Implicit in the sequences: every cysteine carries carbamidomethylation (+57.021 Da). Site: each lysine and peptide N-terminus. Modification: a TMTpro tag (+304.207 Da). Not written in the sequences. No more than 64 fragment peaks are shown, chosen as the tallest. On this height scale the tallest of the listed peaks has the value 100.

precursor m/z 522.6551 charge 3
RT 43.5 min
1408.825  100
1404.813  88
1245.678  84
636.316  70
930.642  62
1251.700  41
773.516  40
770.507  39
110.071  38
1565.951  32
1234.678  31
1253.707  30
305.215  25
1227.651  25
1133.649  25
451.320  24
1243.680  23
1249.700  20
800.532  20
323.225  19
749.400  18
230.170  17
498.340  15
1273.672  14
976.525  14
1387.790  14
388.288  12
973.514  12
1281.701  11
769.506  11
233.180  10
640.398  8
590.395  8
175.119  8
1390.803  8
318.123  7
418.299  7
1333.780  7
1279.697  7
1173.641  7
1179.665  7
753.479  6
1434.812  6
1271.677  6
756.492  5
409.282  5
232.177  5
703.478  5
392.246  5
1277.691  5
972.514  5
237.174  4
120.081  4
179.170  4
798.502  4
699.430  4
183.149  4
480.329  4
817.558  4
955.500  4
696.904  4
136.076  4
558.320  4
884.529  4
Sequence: SEDLPLRK [0.99]
Modified residues: only the fixed ones
Error: +0.1 ppm
Organism: Rattus norvegicus
Measured neutral mass: 1564.943 Da
Order not fixed by the main ion series: E2-D3, P5-R7
Labelled peaks:
- tag ion, 305.215
- b(1), 392.246
- y(4) 2+, 409.282
- y(1), 451.320
- b(7) 2+, 558.320
- y(2)-NH3, 590.395
- b(3), 636.316
- y(3)-NH3, 703.478
- b(4), 749.400
- y(4)-NH3, 800.532
- y(4), 817.558
- y(5), 930.642
- p, 1565.951

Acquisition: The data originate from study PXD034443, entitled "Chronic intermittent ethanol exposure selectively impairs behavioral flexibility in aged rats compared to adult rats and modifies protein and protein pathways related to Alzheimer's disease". Species sampled: Rattus norvegicus. The sample was digested using trypsin. Spectrometer: Q Exactive HF.